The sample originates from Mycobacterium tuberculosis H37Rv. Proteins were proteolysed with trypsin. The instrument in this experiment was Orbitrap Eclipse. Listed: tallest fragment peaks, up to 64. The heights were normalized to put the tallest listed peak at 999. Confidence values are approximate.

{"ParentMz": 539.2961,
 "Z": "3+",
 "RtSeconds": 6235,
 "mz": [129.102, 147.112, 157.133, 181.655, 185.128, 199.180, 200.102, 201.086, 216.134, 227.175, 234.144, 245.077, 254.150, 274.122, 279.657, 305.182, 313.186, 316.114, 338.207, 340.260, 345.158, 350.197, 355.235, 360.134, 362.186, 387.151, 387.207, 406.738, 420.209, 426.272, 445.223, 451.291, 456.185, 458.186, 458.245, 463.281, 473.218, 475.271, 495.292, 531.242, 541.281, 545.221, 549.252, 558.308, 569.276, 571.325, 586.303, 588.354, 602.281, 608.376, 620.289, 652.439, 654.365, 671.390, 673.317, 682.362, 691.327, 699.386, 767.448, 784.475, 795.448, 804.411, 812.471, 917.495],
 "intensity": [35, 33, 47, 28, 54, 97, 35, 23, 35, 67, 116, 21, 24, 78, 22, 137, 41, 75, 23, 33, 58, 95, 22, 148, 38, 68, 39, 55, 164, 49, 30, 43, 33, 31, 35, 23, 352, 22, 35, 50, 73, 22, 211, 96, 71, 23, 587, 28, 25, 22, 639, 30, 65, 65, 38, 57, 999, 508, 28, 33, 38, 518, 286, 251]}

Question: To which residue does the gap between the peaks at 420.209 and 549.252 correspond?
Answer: Taking the difference yields 129.043, in agreement with glutamate (E), residue mass 129.043.

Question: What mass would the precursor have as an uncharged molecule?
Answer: The calculation (m/z − 1.00728) × 3 returns 1614.866 Da.

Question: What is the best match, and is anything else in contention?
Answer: LC(cam)AQILLLAAEDASK (secure, 99%)

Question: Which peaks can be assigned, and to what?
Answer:
  129.102 y1-H2O
  147.112 y1
  157.133 int LA-CO
  185.128 int LA
  199.180 int IL-CO
  200.102 int AQ
  201.086 int AE
  216.134 y2-H2O
  227.175 int IL
  234.144 y2
  245.077 int ED
  274.122 b2
  305.182 y3
  313.186 int AQI
  316.114 int AED
  340.260 int ILL
  345.158 b3
  355.235 int QIL
  360.134 int C(cam)AQ
  387.151 int AAED
  420.209 y4
  426.272 int AQIL
  445.223 a4
  473.218 b4
  531.242 y5-H2O
  549.252 y5
  558.308 a5
  569.276 b5-NH3
  586.303 b5
  602.281 y6-H2O
  620.289 y6
  671.390 a6
  673.317 y7-H2O
  682.362 b6-NH3
  691.327 y7
  699.386 b6
  784.475 a7
  795.448 b7-NH3
  804.411 y8
  812.471 b7
  917.495 y9

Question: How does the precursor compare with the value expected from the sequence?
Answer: The deviation from the calculated m/z of 539.2956 is +0.9 ppm.

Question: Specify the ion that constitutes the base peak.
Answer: The ion observed at m/z 691.327 is y7. It represents the last 7 residues (AAEDASK), charge 1+.

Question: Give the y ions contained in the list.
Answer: y1, y2, y3, y4, y5, y6, y7, y8 and y9.